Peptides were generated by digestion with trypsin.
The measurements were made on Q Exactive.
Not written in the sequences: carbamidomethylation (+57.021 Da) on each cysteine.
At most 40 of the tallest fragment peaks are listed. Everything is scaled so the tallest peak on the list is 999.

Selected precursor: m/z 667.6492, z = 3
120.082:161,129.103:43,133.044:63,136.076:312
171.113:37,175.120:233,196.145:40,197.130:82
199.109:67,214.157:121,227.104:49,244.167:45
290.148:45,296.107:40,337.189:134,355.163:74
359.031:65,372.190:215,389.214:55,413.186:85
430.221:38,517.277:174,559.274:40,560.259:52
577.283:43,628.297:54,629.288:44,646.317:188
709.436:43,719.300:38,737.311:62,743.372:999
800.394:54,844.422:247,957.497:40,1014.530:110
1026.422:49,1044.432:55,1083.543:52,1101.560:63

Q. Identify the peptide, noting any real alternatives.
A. QIGMFCYSGLTPEQVDR, 0.99

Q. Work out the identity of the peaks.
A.
immonium F	120.082
immonium C(cam)	133.044
immonium Y	136.076
IG internal	171.113
y(1)	175.120
TP internal	199.109
a(2)	214.157
PE internal	227.104
y(2)	290.148
PEQ internal	355.163
y(6)^2+	372.190
y(3)	389.214
b(4)-NH3	413.186
y(4)	517.277
b(5)-H2O	559.274
b(5)-NH3	560.259
b(5)	577.283
y(5)-NH3	629.288
y(5)	646.317
b(6)-H2O	719.300
b(6)	737.311
y(6)	743.372
y(7)	844.422
y(8)	957.497
y(9)	1014.530
b(9)-H2O	1026.422
b(9)	1044.432
y(10)-H2O	1083.543
y(10)	1101.560

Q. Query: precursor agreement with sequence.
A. The m/z calculates to 667.6450, so the error is +6.3 ppm.

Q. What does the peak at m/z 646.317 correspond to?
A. m/z 646.317 is assigned as y(5), that is, the last 5 residues (EQVDR), charge 1+.